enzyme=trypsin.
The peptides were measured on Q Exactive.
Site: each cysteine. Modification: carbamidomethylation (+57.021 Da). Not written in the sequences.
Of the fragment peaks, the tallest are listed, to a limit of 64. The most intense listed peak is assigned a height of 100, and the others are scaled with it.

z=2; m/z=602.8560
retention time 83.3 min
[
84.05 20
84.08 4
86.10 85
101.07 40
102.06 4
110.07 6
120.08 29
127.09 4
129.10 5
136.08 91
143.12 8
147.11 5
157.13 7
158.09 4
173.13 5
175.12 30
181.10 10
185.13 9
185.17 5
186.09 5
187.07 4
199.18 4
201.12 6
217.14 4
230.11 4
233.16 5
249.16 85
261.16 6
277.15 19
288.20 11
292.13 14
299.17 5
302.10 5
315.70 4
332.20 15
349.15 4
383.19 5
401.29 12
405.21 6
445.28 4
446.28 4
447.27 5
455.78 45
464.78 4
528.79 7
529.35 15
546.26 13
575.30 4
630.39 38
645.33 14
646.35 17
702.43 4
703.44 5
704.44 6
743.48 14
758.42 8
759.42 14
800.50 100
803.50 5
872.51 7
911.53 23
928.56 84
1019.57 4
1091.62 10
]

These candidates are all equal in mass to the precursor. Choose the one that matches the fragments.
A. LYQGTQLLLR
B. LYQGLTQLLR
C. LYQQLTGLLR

Candidate B.

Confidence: 99%
Annotated peaks: 175.12 y1 | 288.20 y2 | 401.29 y3 | 529.35 y4 | 630.39 y5 | 315.70 y5(2+) | 743.48 y6 | 800.50 y7 | 928.56 y8 | 464.78 y8(2+) | 1091.62 y9 | 277.15 b2 | 405.21 b3 | 158.09 y1-NH3 | 911.53 y8-NH3 | 455.78 y8-H2O(2+) | 249.16 a2 | 186.09 QG internal | 230.11 TQ internal | 292.13 YQ internal | 299.17 QGL internal | 349.15 YQG internal | 84.05 imm(Q-NH3) | 86.10 imm(L/I) | 101.07 imm(Q) | 136.08 imm(Y)